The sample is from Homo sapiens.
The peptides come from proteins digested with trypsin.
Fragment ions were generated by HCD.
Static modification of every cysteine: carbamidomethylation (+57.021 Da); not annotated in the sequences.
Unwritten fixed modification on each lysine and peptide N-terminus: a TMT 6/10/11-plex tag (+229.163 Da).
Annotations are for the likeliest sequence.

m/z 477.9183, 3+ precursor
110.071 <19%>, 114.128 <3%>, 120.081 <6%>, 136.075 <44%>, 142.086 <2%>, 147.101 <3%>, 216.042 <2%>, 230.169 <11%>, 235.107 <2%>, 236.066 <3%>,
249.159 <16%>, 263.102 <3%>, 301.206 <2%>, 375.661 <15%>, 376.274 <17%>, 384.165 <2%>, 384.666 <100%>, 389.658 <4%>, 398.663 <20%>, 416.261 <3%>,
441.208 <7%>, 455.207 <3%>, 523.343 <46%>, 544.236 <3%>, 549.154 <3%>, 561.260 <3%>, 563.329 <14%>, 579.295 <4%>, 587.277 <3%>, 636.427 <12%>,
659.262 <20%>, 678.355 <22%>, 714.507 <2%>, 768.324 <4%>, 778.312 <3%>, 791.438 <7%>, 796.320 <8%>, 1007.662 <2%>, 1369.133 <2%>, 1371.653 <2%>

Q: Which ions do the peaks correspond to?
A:
110.071	Imm-H
120.081	Imm-F
136.075	Imm-Y
216.042	Imm-Y(ph)
230.169	cleaved tag
301.206	b1
376.274	y1
389.658	b4-H2O^2
398.663	b4^2
455.207	b5^2
523.343	y2
544.236	b2
636.427	y3
659.262	b3
768.324	a4
778.312	b4-H2O
796.320	b4

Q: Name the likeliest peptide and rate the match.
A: AY[+79.9663]DHLFK
Conf.: confident